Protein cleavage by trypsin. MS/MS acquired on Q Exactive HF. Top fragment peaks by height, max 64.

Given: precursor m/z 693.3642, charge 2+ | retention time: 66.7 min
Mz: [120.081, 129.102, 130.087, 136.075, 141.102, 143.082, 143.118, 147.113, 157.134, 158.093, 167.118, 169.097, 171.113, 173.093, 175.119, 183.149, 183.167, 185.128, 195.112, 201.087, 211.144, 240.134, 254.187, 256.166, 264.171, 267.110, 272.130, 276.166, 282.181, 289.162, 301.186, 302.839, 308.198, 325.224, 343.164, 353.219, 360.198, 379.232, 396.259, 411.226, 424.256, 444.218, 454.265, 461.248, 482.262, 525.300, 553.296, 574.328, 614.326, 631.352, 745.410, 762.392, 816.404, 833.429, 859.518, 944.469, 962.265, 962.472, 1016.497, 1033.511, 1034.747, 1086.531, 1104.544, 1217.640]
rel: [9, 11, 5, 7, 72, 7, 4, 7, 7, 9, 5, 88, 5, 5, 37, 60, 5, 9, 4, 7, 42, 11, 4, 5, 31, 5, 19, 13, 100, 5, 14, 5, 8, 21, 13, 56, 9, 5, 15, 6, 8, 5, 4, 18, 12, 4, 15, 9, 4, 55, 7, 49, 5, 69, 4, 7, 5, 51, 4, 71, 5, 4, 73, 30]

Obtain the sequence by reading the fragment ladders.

Neutral mass 1384.714 Da (precursor m/z 693.3642, 2+).

y ladder as read from the C-terminus, with water plus a proton (19.018) as the base:
y1 175.119: +156.101 = R
y2 289.162: +114.043 = N
y3 360.198: +71.036 = A
y4 461.248: +101.050 = T
y5 574.328: +113.080 = L/I
y6 631.352: +57.024 = G
y7 762.392: +131.040 = M
y8 833.429: +71.037 = A
y9 962.472: +129.043 = E
y10 1033.511: +71.039 = A
y11 1104.544: +71.033 = A
y12 1217.640: +113.096 = L/I
Interval from the last y ion to the full peptide (MH+): 168.08 = maybe A + P; order not shown

The b series is read from the N-terminus and starts from a proton (1.007):
b2 169.097: +168.090 = maybe A + P; order not shown
b3 282.181: +113.084 = L/I
b4 353.219: +71.038 = A
b5 424.256: +71.037 = A
b6 553.296: +129.040 = E

Result: {168.090}LAAEAMGLTANR, incomplete where a mass is shown. Mass does not tell L from I, so L stands for either.

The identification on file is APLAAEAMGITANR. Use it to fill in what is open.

The gap of 168.090 is AP, calculated 168.090.
Total: 1384.713 Da calculated, 1384.714 Da from the precursor.

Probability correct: 0.99
Fragment ions:
141.102 → a2
143.082 → int(AA)
143.118 → int(GI-CO)
157.134 → int(LA-CO)
158.093 → y1-NH3
169.097 → b2
171.113 → int(GI)
173.093 → int(TA)
175.119 → y1
183.149 → int(PL-CO)
185.128 → int(LA)
201.087 → int(AE)
211.144 → int(PL)
254.187 → a3
256.166 → int(LAA)
264.171 → b3-H2O
282.181 → b3
289.162 → y2
325.224 → a4
343.164 → int(AAEA)
353.219 → b4
360.198 → y3
396.259 → a5
424.256 → b5
444.218 → y4-NH3
461.248 → y4
482.262 → int(PLAAE)
525.300 → a6
553.296 → b6
574.328 → y5
614.326 → y6-NH3
631.352 → y6
762.392 → y7
816.404 → y8-NH3
833.429 → y8
944.469 → y9-H2O
962.472 → y9
1033.511 → y10
1086.531 → y11-H2O
1104.544 → y11
1217.640 → y12